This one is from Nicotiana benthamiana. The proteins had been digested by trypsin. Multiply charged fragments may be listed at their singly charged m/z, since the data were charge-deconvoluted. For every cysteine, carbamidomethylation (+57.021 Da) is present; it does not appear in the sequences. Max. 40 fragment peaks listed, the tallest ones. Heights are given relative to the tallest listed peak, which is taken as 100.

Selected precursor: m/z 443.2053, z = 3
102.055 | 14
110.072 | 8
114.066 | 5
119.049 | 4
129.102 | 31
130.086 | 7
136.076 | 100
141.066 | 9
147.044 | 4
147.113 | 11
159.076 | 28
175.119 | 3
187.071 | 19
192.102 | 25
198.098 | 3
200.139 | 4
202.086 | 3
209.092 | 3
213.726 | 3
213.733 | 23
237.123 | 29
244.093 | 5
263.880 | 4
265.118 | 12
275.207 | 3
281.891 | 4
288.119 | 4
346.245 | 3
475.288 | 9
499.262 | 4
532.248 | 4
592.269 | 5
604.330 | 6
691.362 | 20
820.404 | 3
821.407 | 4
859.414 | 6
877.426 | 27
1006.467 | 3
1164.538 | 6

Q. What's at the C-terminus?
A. K, lysine.

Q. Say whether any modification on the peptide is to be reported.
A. Nope.

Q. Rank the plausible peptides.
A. YTGEGESEEAKK
Probability: 0.99

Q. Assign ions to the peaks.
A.
147.113 → y1
275.207 → y2
346.245 → y3
475.288 → y4
604.330 → y5
691.362 → y6
820.404 → y7
877.426 → y8
1006.467 → y9
532.248 → y10++
1164.538 → y11
265.118 → b2
129.102 → y1-H2O
130.086 → y1-NH3
859.414 → y8-H2O
237.123 → a2
141.066 → TG-H2O internal
159.076 → TG internal
187.071 → GE internal
200.139 → AK internal
244.093 → GEG internal
288.119 → TGE internal
102.055 → Imm-E
136.076 → Imm-Y

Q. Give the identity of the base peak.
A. The peak at m/z 136.076 comes from Imm-Y, that is, the immonium ion of tyrosine.

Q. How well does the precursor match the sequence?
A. With a calculated m/z of 443.2053, the error comes to +0.1 ppm.

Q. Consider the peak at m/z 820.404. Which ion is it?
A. m/z 820.404 represents y7, namely the last 7 residues (ESEEAKK), charge 1+.